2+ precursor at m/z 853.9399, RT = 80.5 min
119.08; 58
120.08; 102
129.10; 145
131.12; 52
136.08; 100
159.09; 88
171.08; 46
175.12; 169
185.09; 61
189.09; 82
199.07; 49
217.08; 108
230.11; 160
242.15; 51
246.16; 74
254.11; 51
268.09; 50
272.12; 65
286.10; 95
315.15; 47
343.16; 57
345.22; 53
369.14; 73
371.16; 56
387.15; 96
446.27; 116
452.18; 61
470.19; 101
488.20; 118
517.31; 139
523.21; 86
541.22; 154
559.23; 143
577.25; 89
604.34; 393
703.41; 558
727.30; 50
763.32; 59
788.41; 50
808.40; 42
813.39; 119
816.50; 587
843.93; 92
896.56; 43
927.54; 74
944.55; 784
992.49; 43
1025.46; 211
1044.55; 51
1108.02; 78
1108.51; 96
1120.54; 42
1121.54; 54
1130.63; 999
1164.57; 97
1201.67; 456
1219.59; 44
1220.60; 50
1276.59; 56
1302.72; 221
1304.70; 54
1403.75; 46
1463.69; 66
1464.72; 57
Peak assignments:
- 175.12: y1 +R
- 246.16: y2 +A
- 345.22: y3 +V
- 446.27: y4 +T
- 517.31: y5 +A
- 604.34: y6 +S
- 703.41: y7 +V
- 816.50: y8 +I
- 944.55: y9 +Q
- 1130.63: y10 +W
- 1201.67: y11 +A
- 1302.72: y12 +T
- 217.08: b2 +DT
- 577.25: b6
- 199.07: b2-H2O
- 286.10: b3-H2O
- 387.15: b4-H2O
- 488.20: b5-H2O
- 559.23: b6-H2O
- 189.09: a2
- 242.15: internal QI
- 315.15: internal WQ
- 159.09: immonium W
Match: DTSTTAWQIVSATVAR [secure]
Modified residues: none; Bonds covered: 13 of 15; Organism: Mus musculus; Precursor neutral mass: 1705.865 Da

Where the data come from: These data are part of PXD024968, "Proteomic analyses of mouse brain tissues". Source species: Mus musculus. Cleaved with trypsin. Instrument = Q Exactive HF; fragmentation = HCD.